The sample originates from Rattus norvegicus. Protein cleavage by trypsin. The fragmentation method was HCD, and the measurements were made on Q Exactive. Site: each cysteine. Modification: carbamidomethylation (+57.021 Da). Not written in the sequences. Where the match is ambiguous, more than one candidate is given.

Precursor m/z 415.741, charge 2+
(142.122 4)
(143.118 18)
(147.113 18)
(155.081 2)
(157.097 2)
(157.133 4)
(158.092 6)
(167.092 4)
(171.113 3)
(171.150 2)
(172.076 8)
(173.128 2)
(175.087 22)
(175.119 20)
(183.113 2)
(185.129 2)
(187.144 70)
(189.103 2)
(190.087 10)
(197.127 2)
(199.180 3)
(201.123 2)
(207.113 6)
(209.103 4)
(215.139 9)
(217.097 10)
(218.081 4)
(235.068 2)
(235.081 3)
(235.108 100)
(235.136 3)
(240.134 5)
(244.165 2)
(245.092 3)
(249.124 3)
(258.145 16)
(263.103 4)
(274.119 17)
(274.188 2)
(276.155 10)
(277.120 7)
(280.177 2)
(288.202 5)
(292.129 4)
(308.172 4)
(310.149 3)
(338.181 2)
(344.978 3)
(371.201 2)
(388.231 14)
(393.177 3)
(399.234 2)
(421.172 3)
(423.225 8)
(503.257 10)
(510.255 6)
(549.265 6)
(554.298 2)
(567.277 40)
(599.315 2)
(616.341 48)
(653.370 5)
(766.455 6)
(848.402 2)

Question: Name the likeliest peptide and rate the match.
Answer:
#1 TILDNVR (firm)

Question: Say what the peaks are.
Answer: 175.119 = y1, 274.188 = y2, 388.231 = y3, 503.257 = y4, 616.341 = y5, 215.139 = b2, 158.092 = y1-NH3, 371.201 = y3-NH3, 599.315 = y5-NH3, 197.127 = b2-H2O, 187.144 = a2

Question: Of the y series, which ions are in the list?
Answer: y1, y2, y3, y4 and y5.

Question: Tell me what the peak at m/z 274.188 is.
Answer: The identity of the m/z 274.188 peak is y2: the last 2 residues (VR), charge 1+.

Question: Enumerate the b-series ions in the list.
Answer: b2.

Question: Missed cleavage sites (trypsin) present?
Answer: No missed sites.